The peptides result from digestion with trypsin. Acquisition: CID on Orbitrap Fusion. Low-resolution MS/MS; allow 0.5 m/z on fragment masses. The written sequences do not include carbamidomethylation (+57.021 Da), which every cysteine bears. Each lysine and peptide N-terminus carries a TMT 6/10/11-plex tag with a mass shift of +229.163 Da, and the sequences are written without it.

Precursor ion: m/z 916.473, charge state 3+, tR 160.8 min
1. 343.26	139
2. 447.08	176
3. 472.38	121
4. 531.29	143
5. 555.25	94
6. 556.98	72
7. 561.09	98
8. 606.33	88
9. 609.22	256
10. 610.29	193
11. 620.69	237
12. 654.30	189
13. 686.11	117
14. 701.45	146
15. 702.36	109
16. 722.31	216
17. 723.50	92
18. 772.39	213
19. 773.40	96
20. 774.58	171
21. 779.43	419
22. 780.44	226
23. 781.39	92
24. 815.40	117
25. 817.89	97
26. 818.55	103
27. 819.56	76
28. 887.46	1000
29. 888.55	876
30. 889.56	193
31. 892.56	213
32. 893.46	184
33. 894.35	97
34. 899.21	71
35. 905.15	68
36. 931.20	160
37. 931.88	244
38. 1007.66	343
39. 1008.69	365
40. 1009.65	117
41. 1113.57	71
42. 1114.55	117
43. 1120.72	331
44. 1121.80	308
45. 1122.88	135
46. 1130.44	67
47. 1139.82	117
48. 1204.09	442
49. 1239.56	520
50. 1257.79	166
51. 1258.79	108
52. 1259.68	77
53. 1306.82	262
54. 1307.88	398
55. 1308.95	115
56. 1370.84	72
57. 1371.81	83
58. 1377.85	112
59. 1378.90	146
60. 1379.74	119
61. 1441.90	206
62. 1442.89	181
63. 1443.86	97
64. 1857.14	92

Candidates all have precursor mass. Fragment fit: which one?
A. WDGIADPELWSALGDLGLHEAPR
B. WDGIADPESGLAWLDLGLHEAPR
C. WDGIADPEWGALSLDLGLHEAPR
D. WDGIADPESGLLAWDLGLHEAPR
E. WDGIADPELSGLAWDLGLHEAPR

Answer: B, WDGIADPESGLAWLDLGLHEAPR.

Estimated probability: 0.99
Identified fragments: 343.26: y3; 472.38: y4; 609.22: y5; 722.31: y6; 779.43: y7; 892.56: y8; 447.08: y8^2; 1007.66: y9; 1120.72: y10; 561.09: y10^2; 1306.82: y11; 654.30: y11^2; 1377.85: y12; 774.58: y14^2; 817.89: y15^2; 931.20: y17^2; 531.29: b2; 701.45: b4; 772.39: b5; 887.46: b6; 1113.57: b8; 1257.79: b10; 1370.84: b11; 686.11: b11^2; 1441.90: b12; 1239.56: b10-H2O; 1130.44: b19-NH3^2; 723.50: y6 13C; 773.40: b5 13C; 780.44: y7 13C; 1258.79: b10 13C; 1442.89: b12 13C